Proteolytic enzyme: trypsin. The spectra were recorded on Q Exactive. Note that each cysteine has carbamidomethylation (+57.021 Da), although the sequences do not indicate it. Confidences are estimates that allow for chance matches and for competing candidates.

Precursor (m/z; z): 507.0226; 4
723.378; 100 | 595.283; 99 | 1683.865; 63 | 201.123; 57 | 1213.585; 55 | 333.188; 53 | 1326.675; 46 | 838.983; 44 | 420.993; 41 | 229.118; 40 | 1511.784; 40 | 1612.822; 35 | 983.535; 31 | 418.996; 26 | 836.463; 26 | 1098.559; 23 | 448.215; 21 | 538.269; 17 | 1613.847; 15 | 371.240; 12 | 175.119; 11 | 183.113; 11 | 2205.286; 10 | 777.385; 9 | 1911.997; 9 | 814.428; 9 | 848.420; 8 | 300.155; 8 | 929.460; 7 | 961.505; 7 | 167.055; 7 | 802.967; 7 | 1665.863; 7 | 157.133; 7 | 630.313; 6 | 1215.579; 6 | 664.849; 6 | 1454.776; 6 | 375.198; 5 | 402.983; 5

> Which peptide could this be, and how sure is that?
IDLATGKIDDFIKFDTGR
Assignment confidence: 99%
Other possibilities: -

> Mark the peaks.
y1 175.12, y3 333.19, y4 448.22, y5 595.28, y6 723.38, y7 836.46, y8 983.54, y9 1098.56, y10 1213.59, y11 1326.68, y12 1454.78, y13 1511.78, y14 1612.82, y15 1683.87, y17 1912.00, b2 229.12, y15-18 1665.86, a2 201.12, internal DLA 300.16

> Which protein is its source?
Small ribosomal subunit protein eS4 (RPS42, A0A1D8PCI6), residues 162 to 179; it is shared, with other genes numbering 1.